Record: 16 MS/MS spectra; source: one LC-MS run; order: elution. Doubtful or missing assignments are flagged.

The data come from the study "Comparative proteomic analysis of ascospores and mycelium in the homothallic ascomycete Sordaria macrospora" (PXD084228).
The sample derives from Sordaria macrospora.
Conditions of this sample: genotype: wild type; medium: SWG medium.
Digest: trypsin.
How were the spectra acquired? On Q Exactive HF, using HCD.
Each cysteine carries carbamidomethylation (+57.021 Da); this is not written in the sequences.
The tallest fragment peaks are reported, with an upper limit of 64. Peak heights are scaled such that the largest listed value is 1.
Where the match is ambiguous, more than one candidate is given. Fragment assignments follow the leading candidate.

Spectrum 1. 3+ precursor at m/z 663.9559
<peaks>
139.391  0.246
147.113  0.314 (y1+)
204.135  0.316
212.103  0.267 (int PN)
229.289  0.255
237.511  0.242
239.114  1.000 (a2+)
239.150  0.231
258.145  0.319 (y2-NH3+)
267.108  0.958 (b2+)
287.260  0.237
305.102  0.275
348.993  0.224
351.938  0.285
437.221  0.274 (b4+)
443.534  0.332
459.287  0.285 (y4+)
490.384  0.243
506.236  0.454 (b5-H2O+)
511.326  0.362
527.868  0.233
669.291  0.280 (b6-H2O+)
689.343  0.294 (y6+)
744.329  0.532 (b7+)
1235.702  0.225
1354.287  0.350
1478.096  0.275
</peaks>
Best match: HEAVSYGPNDDDDDAIQK with an M+1 precursor (probable, 90%)
Molecular formula: C82H121N23O35
Monoisotopic mass: 1987.8395 Da
Share of listed intensity explained: 53%
Cleavages seen: 6 of 17
Protein match: DNA-directed RNA polymerase subunit (SMACR_02360, A0A8S8ZYT4)
Position in protein: 1416-1433
Taxon: Sordaria macrospora

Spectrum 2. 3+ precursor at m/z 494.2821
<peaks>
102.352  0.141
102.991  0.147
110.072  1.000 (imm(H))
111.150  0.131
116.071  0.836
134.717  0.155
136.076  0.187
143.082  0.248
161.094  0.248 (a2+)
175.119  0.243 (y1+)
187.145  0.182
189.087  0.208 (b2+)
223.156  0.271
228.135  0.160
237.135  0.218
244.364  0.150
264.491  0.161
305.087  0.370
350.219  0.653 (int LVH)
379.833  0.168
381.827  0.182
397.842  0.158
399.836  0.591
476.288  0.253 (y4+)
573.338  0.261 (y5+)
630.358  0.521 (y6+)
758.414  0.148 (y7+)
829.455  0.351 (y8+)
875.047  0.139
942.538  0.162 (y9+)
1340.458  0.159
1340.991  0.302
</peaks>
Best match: STLVHIAQGPTVTR with an M+1 precursor (confident, 99%)
Molecular formula: C64H110N20O20
Monoisotopic mass: 1478.8205 Da
Share of listed intensity explained: 44%
Cleavages seen: 8 of 13
Protein match: Apopolysialoglycoprotein (SMACR_05449, A0A8S8ZNN6)
Position in protein: 154-167
Taxon: Sordaria macrospora

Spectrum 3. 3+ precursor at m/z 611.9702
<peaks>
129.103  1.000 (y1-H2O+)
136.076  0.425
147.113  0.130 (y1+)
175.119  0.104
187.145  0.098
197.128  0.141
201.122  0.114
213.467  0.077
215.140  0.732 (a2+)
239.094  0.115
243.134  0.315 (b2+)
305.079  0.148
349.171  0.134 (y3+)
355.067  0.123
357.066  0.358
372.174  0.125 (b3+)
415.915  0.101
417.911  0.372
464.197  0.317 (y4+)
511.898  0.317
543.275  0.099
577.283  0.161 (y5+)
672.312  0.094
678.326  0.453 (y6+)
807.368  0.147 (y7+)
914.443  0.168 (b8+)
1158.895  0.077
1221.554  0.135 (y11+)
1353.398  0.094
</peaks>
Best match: LEELKGEDIETLDS[Formyl]SK (possible, 45%); or LEELKGEDIETLDSS[Formyl]K (possible, 45%)
Protein match: Eukaryotic translation initiation factor 3 subunit A (TIF32, A0A8S8ZVP5)
Position in protein: 697-712
Taxon: Sordaria macrospora

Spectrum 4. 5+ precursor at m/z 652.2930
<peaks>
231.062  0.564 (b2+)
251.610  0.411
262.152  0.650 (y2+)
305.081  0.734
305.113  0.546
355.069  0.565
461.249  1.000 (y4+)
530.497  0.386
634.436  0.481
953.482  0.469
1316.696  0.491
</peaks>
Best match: DDEKPSSDDFEKVEGEGDDARTELEAQSR with an M+3 precursor (possible, 45%)

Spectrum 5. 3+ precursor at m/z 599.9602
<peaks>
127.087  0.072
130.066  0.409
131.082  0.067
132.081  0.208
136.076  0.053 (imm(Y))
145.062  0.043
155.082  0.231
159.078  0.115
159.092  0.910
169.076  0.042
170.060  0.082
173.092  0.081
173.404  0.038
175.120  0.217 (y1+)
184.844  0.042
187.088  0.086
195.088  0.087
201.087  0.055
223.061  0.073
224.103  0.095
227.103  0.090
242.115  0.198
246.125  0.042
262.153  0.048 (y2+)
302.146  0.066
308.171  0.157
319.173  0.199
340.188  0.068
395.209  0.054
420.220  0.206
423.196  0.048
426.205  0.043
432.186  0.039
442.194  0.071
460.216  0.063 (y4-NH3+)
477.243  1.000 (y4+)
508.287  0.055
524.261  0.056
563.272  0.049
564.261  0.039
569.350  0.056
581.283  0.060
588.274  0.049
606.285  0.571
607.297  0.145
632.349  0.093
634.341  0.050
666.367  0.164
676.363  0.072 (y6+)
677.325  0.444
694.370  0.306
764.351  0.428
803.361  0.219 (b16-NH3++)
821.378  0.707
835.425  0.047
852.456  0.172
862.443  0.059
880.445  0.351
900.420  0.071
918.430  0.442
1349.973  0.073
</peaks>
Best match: SM[Oxidation]PNSYLPASGKANTSR with an M+1 precursor (unlikely, 30%)

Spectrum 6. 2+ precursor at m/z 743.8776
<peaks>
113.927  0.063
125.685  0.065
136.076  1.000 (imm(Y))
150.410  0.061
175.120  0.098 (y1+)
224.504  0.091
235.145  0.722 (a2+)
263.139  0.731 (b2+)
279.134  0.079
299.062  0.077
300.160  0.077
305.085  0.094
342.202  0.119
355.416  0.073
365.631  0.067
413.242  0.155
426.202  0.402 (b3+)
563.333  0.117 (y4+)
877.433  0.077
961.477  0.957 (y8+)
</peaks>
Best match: YVYVPEGDFLQR with an M+1 precursor (likely, 80%)

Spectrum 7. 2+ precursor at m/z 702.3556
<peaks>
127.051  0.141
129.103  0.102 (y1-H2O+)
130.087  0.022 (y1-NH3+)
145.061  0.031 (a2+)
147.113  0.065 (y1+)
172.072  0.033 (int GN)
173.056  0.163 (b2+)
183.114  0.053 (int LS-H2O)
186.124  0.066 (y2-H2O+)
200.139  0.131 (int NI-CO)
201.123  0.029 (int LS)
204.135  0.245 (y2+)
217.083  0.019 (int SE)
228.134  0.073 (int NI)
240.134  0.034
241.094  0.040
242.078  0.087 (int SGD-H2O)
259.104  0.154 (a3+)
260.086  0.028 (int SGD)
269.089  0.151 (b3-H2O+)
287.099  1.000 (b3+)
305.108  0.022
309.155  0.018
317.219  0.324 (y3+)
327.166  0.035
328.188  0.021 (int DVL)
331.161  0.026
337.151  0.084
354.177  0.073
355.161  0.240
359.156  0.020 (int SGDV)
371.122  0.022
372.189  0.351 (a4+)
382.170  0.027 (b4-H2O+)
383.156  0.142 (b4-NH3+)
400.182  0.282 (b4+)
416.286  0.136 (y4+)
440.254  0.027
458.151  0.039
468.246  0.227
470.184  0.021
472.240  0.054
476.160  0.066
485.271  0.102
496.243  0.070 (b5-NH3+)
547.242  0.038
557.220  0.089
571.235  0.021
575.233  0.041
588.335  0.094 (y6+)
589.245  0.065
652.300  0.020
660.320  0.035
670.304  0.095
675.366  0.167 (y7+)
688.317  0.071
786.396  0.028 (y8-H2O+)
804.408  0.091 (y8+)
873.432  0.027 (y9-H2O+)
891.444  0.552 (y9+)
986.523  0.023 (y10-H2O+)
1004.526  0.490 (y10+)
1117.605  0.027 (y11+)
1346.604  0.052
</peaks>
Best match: N[Deamidated]GNILSESGDVLGK (probable, 85%); or NGN[Deamidated]ILSESGDVLGK (unlikely, 10%)
Molecular formula: C58H98N16O24
Monoisotopic mass: 1402.6940 Da
Error: +1.9 ppm
Share of listed intensity explained: 75%
Cleavages seen: 11 of 13
Protein match: DUF6987 domain-containing protein (SMACR_01815, A0A8S9A5T4)
Position in protein: 586-599
Taxon: Sordaria macrospora

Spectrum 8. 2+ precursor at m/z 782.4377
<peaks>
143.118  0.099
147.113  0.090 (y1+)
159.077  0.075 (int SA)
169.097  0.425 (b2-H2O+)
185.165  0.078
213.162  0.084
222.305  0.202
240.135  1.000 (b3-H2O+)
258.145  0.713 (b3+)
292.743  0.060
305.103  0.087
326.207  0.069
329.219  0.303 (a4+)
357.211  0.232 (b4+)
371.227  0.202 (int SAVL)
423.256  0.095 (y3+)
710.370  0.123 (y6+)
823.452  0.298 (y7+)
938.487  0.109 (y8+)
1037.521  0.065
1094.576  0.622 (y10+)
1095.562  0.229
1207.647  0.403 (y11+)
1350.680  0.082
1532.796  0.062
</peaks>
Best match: VSAVLGVDLGTEYIK (confident, 99%)
Molecular formula: C71H118N16O23
Monoisotopic mass: 1562.8556 Da
Error: +3.4 ppm
Share of listed intensity explained: 81%
Cleavages seen: 8 of 14
Protein match: Uncharacterized protein (SMACR_08187, A0A8S8ZLK3)
Position in protein: 27-41
Taxon: Sordaria macrospora
Specificity: one end was not made by the enzyme

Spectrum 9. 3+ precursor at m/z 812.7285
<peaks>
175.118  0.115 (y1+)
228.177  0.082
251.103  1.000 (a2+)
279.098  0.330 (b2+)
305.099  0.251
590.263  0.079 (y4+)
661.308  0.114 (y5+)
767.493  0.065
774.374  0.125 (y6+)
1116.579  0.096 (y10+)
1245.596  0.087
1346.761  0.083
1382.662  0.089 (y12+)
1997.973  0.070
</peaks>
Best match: DYFDALSQLHESGVVLAYHDR with an M+1 precursor (probable, 90%)
Molecular formula: C109H159N29O35
Monoisotopic mass: 2434.1553 Da
Share of listed intensity explained: 75%
Cleavages seen: 7 of 20
Protein match: Phosphoribosylformylglycinamidine synthase (SMACR_03769, A0A8S8ZIR4)
Position in protein: 907-927
Taxon: Sordaria macrospora

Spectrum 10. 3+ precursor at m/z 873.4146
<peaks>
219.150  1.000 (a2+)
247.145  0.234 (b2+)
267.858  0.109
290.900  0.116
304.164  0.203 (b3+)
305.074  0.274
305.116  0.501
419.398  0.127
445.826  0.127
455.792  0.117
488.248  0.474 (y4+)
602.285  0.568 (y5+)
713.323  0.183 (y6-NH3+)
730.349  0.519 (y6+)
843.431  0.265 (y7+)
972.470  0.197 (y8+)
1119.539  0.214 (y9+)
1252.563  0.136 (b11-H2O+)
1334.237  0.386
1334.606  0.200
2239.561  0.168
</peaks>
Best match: FVGFQGDKFEDLDFELQNPTDR with an M+1 precursor (probable, 90%)
Molecular formula: C118H169N29O39
Monoisotopic mass: 2616.2132 Da
Share of listed intensity explained: 65%
Cleavages seen: 8 of 21
Protein match: Carbamoyl phosphate synthase arginine-specific large chain, mitochondrial (SMACR_04331, A0A8S9A1H8)
Position in protein: 449-470
Taxon: Sordaria macrospora

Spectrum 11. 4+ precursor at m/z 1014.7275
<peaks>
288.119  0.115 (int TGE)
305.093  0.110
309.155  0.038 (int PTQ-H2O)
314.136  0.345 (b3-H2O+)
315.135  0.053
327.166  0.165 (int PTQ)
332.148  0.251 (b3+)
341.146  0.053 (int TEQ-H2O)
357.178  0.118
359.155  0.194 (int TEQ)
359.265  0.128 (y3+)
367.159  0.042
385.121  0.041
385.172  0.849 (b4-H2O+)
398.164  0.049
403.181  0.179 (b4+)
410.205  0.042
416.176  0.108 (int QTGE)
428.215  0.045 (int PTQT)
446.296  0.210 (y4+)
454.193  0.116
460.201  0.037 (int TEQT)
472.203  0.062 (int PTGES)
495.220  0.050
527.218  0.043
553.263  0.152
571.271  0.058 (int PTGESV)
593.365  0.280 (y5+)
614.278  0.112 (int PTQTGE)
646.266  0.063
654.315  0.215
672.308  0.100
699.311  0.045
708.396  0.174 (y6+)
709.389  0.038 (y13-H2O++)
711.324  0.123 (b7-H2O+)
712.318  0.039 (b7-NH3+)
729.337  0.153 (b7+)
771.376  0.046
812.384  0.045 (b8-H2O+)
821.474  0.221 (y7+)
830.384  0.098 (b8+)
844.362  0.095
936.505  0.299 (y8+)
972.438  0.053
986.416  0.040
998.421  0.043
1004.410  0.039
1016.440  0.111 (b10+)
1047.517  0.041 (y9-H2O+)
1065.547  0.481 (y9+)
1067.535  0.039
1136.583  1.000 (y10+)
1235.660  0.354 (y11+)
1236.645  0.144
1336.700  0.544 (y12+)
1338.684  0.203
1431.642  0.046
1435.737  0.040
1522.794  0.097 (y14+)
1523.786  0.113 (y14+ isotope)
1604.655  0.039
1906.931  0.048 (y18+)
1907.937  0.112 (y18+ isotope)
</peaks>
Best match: TETAPTQTGETEQTEQTGEGAPTGESVTVAEDLDFSVLK with an M+2 precursor (likely, 80%)

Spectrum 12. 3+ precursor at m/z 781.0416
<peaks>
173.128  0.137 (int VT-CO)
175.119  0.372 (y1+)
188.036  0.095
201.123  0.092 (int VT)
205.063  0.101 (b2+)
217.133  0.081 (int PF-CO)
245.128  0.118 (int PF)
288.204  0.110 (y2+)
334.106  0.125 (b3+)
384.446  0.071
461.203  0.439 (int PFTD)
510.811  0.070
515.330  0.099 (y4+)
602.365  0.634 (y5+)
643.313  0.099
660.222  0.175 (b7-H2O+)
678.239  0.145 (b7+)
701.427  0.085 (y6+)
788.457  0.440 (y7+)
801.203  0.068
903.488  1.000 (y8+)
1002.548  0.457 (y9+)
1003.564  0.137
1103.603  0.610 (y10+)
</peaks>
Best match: GM[Oxidation]EGDATPFTDVTVDSVSNLLR with an M+1 precursor (confident, 99%)
Molecular formula: C98H158N26O38S
Monoisotopic mass: 2339.0951 Da
Share of listed intensity explained: 91%
Cleavages seen: 12 of 21

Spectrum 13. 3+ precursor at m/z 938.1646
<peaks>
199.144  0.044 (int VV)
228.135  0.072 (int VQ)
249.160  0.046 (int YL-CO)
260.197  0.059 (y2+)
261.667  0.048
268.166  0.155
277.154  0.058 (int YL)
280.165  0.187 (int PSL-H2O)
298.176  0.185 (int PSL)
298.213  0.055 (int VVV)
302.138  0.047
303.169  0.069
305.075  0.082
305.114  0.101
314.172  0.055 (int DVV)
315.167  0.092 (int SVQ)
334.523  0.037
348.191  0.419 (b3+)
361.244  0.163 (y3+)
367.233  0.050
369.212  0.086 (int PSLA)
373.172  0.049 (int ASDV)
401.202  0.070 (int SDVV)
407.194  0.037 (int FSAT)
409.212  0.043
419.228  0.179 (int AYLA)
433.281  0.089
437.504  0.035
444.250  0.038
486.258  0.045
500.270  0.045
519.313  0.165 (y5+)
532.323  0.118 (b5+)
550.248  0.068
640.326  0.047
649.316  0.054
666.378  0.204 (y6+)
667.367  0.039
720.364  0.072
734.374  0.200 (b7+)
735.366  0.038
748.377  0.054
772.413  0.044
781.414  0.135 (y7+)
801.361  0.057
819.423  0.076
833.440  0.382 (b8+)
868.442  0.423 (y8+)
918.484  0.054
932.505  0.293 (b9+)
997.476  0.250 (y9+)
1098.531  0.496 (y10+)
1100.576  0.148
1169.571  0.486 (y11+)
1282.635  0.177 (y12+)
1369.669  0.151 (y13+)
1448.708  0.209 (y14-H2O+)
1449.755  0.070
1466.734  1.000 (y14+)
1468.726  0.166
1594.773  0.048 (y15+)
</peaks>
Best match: IAYLASDVVVSVQPSLATESDFSATLK with an M+1 precursor (confident, 98%)
Molecular formula: C126H203N29O43
Monoisotopic mass: 2810.4590 Da
Share of listed intensity explained: 78%
Cleavages seen: 18 of 26
Protein match: Sulfite reductase [NADPH] subunit beta (SMACR_07163, A0A8S8ZTY8)
Position in protein: 17-43
Taxon: Sordaria macrospora

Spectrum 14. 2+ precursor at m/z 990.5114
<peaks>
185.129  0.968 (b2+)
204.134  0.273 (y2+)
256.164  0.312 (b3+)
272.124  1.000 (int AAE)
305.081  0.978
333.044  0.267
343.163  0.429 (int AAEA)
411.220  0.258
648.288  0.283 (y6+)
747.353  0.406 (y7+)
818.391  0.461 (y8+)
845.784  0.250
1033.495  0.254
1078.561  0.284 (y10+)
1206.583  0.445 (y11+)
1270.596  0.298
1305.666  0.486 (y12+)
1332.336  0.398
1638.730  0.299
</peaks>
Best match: LAAEAAFVQLFAVADEEGK with an M+1 precursor (confident, 99%)
Molecular formula: C90H139N21O29
Monoisotopic mass: 1978.0048 Da
Share of listed intensity explained: 64%
Cleavages seen: 9 of 18
Protein match: eIF-2-alpha kinase activator GCN1 (SMACR_07644, A0A8S8ZWV6)
Position in protein: 2604-2622
Taxon: Sordaria macrospora

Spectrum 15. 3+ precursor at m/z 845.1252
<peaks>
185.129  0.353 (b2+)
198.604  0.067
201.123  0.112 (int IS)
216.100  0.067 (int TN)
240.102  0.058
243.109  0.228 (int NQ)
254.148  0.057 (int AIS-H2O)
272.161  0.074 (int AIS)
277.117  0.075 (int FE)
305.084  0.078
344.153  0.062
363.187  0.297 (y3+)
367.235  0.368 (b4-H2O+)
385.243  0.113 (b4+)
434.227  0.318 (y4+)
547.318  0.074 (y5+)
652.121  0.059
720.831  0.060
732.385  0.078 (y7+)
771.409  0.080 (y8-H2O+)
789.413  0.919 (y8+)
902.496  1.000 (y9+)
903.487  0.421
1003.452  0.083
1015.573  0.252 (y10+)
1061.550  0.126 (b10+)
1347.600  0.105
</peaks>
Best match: LAISLFETADITNQIIGGQLASEK with an M+1 precursor (probable, 85%)
Molecular formula: C112H186N28O38
Monoisotopic mass: 2531.3483 Da
Share of listed intensity explained: 82%
Cleavages seen: 10 of 23
Protein match: Uncharacterized protein (SMACR_06020, A0A8S8ZFK3)
Position in protein: 726-749
Taxon: Sordaria macrospora

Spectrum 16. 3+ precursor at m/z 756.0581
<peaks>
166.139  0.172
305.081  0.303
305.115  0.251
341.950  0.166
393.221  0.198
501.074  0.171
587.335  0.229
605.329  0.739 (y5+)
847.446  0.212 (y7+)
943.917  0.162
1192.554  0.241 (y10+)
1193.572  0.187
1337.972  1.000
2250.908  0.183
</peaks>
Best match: SDLFGLLDVLTDEELTELSR with an M+1 precursor (possible, 60%)